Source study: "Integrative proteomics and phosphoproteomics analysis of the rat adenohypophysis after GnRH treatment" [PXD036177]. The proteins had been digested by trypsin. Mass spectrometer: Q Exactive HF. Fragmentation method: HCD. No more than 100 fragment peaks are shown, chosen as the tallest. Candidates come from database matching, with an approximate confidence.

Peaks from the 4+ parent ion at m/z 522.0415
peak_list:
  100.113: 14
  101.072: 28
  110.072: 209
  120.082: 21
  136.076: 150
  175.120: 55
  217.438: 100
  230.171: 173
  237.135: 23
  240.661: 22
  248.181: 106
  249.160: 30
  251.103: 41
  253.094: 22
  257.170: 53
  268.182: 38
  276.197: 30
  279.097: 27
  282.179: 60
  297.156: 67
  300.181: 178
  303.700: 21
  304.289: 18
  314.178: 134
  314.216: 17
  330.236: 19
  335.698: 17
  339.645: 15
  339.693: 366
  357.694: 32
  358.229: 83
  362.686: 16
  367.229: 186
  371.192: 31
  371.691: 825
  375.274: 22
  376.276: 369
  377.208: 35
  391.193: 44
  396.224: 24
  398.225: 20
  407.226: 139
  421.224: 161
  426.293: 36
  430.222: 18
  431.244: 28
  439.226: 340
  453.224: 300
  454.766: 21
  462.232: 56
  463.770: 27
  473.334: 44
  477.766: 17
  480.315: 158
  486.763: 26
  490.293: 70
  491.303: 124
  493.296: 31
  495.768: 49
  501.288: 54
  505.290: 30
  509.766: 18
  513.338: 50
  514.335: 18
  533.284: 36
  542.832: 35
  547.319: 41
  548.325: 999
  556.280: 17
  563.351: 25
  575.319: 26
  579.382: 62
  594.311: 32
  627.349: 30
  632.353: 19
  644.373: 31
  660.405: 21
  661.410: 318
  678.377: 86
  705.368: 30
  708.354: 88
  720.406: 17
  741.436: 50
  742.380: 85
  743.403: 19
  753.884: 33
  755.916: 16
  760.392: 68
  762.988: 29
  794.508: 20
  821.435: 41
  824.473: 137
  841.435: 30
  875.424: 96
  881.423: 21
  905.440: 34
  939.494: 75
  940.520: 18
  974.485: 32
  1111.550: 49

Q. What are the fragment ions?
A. {"y1": 175.120, "y3": 391.193, "y4": 462.232, "y5": 575.319, "y8": 760.392, "y9": 875.424, "y10": 974.485, "y11": 1111.550, "y11²⁺": 556.280, "y11³⁺": 371.192, "y14²⁺": 705.368, "y15²⁺": 753.884, "b1": 367.229, "b2": 480.315, "b2²⁺": 240.661, "b3": 579.382, "b12²⁺": 720.406, "b13²⁺": 755.916, "y8-H2O": 742.380, "y8-H2O²⁺": 371.691, "b8-H2O²⁺": 547.319, "internal PAQ": 297.156, "internal VPAQ": 396.224, "internal PAQVH": 533.284, "internal PAQVHV": 632.353, "immonium Q": 101.072, "immonium H": 110.072, "tag ion": 230.171}

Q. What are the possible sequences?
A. (+229.16)-HIVPAQVHVN(+0.98)GGALASER
Probability correct: 0.99
Other candidates: n/a

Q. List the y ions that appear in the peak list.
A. y1, y3, y4, y5, y8, y9, y10, y11, y14 and y15.

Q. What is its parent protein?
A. Tensin 1 (Tns1, A0A8I6A656), residues 652 to 669.